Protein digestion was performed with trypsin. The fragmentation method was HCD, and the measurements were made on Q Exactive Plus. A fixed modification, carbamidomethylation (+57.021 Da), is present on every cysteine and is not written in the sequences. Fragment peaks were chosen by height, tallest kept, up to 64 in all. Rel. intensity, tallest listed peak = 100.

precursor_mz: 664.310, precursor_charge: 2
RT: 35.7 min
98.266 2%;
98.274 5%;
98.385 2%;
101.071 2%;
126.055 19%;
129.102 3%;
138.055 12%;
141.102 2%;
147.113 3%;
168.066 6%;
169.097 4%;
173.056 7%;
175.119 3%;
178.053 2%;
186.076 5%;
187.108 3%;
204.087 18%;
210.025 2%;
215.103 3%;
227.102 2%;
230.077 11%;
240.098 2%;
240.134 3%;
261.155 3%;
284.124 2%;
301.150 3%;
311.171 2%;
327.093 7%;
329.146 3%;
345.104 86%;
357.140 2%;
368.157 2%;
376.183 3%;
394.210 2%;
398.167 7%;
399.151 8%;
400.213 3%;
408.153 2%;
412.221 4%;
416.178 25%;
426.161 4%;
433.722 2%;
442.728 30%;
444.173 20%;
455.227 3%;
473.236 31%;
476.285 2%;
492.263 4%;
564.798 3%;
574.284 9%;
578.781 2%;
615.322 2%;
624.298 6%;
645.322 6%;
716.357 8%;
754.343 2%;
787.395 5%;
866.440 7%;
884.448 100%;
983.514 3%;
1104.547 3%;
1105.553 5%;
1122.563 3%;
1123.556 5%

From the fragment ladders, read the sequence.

With a charge of 2+, the precursor at m/z 664.310 amounts to 1326.605 Da as a neutral molecule.

y fragments, read from the C-terminus, starting with one water and one proton (19.018):
y1 147.113: +128.095 = K
y(n) 261.155: +114.042 = a mass that would fit N, or G + G
y(n) 376.183: +115.028 = a mass that would fit D
y(n) 473.236: +97.053 = P
y(n) 574.284: +101.048 = T
y(n) 645.322: +71.038 = A
y(n) 716.357: +71.035 = A
y(n) 787.395: +71.038 = A
y(n) 884.448: +97.053 = P
y(n) 983.514: +99.066 = V
The whole peptide (MH+) lies 344.10 above the last y ion, matching residues left unassigned

Series: b; read from: N-terminus; start: a proton (1.007):
b2 173.056: +172.049 = a gap that may be D + G (this step gives no order)
b3 230.077: +57.021 = G
b4 345.104: +115.027 = D
b5 444.173: +99.069 = V
b(n) 754.343: +310.170 = residues left unassigned

From these steps alone: [172.049]GDVPAAATP[115.028][114.042]K.

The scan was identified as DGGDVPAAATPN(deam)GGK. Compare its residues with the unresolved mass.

DG accounts for the 172.049 gap (calc. 172.048).
N(deam) accounts for the 115.028 gap (calc. 115.027).
GG accounts for the 114.042 gap (calc. 114.043).
Whole peptide: calculated 1326.605 Da, measured 1326.605.

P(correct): 0.98
Ion assignments: 129.102 is y1-H2O, 141.102 is internal PA-CO, 147.113 is y1, 169.097 is internal PA, 173.056 is b2, 187.108 is y2-NH3, 215.103 is internal DV, 230.077 is b3, 240.134 is internal PAA, 261.155 is y3, 311.171 is internal PAAA, 327.093 is b4-H2O, 329.146 is internal GGDV, 345.104 is b4, 376.183 is y4, 412.221 is internal PAAAT, 416.178 is a5, 426.161 is b5-H2O, 433.722 is y10-H2O 2+, 442.728 is y10 2+, 444.173 is b5, 473.236 is y5, 492.263 is y11 2+, 574.284 is y6, 645.322 is y7, 716.357 is y8, 754.343 is b9, 787.395 is y9, 866.440 is y10-H2O, 884.448 is y10, 983.514 is y11